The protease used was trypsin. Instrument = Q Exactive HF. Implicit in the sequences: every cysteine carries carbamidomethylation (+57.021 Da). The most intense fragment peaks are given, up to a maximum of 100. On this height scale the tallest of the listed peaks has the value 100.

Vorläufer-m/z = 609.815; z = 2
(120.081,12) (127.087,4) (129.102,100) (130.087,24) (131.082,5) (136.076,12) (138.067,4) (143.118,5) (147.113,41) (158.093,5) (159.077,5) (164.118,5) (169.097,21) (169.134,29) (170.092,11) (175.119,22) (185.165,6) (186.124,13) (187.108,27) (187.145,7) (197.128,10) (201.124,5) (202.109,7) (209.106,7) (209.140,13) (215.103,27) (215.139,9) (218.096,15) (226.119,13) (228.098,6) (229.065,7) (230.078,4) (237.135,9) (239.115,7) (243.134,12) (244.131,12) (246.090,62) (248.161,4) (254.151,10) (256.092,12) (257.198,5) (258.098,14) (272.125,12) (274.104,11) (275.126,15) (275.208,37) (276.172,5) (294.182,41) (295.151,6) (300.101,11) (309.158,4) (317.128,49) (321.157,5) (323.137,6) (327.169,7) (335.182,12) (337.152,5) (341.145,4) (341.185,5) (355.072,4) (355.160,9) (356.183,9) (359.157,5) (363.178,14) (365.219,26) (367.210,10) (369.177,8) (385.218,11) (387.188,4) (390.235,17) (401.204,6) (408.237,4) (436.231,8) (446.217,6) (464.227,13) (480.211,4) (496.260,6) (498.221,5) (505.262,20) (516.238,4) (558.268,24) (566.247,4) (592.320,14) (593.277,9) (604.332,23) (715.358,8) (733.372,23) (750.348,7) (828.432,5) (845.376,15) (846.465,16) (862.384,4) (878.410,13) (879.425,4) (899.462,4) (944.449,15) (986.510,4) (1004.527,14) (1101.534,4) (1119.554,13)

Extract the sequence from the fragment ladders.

Precursor record: m/z 609.815 | charge 2+ | neutral mass 1217.615 Da.

y ladder (C-terminus first), start = water + proton (19.018):
y1 147.113: +128.095 = K
y2 275.208: +128.095 = K
y3 390.235: +115.027 = D
y4 505.262: +115.027 = D
y5 604.332: +99.070 = V
y6 733.372: +129.040 = E
y7 846.465: +113.093 = L/I
y9 1004.527: +158.062 = a gap that could be A + S, or G + T
y10 1119.554: +115.027 = D
Subtract the last y ion from the whole peptide (MH+): 99.07 = V

b ladder, read from the N-terminal end, beginning with a proton (1.007):
b2 215.103: +214.096 = a gap that could be D + V
b3 272.125: +57.022 = G

Given the precursor mass, the b ion at 272.125 and the y ion at 846.465 break bonds that are 101.04 apart: T

VDGTLEVDDKK, calculated mass 1217.614 Da, is the peptide that was matched. These steps cannot tell L from I.

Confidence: 0.99
Peak labels: y1-H2O 129.10; y1-NH3 130.09; y1 147.11; a2 187.11; b2 215.10; a3 244.13; int DGT-H2O 256.09; y2-H2O 257.20; b3 272.13; int DGT 274.10; y2 275.21; b4-H2O 355.16; int DDK 359.16; int DGTL 387.19; y3 390.24; int GTLE 401.20; y4 505.26; y5 604.33; y6-H2O 715.36; y6 733.37; y7 846.47; y9-H2O 986.51; y9 1004.53; y10-H2O 1101.53; y10 1119.55